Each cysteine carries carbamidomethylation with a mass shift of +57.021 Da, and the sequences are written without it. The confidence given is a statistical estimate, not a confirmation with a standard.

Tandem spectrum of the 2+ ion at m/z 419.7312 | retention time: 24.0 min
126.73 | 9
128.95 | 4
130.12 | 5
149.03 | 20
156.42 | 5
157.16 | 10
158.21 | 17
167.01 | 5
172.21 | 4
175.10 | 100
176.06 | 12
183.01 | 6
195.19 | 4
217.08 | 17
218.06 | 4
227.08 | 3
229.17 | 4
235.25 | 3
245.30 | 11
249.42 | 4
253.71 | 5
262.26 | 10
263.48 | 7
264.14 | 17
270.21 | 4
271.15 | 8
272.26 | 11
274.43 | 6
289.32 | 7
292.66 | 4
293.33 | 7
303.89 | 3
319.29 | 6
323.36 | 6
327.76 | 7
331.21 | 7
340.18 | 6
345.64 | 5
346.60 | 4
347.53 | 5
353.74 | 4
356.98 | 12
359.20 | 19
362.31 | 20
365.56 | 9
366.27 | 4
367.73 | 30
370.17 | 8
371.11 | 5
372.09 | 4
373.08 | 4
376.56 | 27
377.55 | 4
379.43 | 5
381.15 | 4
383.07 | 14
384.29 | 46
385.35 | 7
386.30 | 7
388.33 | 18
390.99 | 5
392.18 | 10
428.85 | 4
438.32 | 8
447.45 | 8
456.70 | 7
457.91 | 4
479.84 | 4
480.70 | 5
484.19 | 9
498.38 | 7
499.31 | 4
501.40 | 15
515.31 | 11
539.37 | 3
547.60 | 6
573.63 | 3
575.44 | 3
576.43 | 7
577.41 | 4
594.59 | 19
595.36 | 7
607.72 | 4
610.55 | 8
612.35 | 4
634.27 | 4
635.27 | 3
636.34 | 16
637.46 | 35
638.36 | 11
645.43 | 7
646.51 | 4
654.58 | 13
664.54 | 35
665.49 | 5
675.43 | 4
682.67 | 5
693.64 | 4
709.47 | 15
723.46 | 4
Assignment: KDHVPSR
Assignment confidence: 0.50
Alternatives: none
Fragment annotation: y1 (175.10), y2 (262.26), y3 (359.20), b3 (381.15), b6 (664.54), y1-H2O (157.16), b2-NH3 (227.08), b6+i (665.49)

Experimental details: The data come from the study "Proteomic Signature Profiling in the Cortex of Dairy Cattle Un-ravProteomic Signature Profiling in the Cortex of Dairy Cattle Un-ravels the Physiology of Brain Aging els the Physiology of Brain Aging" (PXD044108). Source species: Bos taurus. The sample: material: brain cortex; health: healthy; treatment: aged (16-24 years). Proteins were proteolysed with trypsin. Note that the data were acquired on LTQ Orbitrap with CID fragmentation. Fragment tolerance: 0.5 m/z.